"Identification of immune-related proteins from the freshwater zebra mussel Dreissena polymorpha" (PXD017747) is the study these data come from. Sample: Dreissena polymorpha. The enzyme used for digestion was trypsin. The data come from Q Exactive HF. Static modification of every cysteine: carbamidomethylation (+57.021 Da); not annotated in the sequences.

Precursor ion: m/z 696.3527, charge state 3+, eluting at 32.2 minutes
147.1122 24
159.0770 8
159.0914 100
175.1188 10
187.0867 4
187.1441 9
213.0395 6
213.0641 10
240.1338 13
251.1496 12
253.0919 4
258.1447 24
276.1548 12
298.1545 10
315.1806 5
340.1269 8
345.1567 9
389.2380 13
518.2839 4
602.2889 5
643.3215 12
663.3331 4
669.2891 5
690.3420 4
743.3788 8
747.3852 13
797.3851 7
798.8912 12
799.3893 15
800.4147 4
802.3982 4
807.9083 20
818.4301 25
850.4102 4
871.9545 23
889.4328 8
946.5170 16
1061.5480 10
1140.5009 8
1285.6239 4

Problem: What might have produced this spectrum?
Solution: TGWKESISHDKATQELEK
How sure: 0.99

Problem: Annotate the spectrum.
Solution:
147.1122,y(1)
276.1548,y(2)
389.2380,y(3)
518.2839,y(4)
747.3852,y(6)
818.4301,y(7)
946.5170,y(8)
1061.5480,y(9)
1285.6239,y(11)
643.3215,y(11)^2
743.3788,y(13)^2
807.9083,y(14)^2
871.9545,y(15)^2
159.0770,b(2)
345.1567,b(3)
602.2889,b(5)
802.3982,b(7)
889.4328,b(8)
258.1447,y(2)-H2O
800.4147,y(7)-H2O
798.8912,y(14)-H2O^2
799.3893,y(14)-NH3^2
690.3420,precursor-H2O^3
253.0919,internal HD
315.1806,internal WK
340.1269,internal SHD
159.0914,Imm-W

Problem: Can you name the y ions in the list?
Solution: y1, y2, y3, y4, y6, y7, y8, y9, y11, y13, y14 and y15.

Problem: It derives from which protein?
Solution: Thymosin beta (DPMN_113171, A0A9D4KH13), residues 64 to 81.

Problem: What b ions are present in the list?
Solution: b2, b3, b5, b7 and b8.

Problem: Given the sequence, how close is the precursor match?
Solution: The m/z should be 696.3516 in theory, so the error is +1.5 ppm.